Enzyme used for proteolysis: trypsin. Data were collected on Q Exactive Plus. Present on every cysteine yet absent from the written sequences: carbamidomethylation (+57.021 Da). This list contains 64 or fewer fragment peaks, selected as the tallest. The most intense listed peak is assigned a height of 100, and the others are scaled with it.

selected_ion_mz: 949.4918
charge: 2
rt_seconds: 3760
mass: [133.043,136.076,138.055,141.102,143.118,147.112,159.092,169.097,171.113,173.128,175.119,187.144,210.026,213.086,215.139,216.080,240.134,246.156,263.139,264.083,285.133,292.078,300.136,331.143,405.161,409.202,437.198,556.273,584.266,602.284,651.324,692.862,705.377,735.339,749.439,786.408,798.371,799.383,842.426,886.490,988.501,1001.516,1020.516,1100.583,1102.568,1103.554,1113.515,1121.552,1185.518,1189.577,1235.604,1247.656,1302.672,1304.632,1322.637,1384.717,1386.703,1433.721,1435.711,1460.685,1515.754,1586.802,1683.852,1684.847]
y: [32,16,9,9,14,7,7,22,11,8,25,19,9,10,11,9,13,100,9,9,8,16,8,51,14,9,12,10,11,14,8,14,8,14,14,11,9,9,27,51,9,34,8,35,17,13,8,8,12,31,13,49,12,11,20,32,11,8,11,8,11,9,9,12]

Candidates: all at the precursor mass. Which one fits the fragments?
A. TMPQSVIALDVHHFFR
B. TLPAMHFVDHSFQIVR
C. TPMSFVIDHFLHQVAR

Candidate B: TLPAMHFVDHSFQIVR. Matches among the b and y ions: 2 for A, 14 for B and 2 for C.

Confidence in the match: 99%
Peaks accounted for: 886.490 y7, 1247.656 y10, 1100.583 y9, 1001.516 y8, 1384.717 y11, 842.426 y14^2+, 175.119 y1, 187.144 a2, 749.439 y6, 692.862 y11^2+, 1684.847 y14 iso1, 437.198 int. PAMH, 1515.754 y12, 215.139 b2, 584.266 int. PAMHF, 1683.852 y14, 1586.802 y13, 651.324 b6, 300.136 int. PAM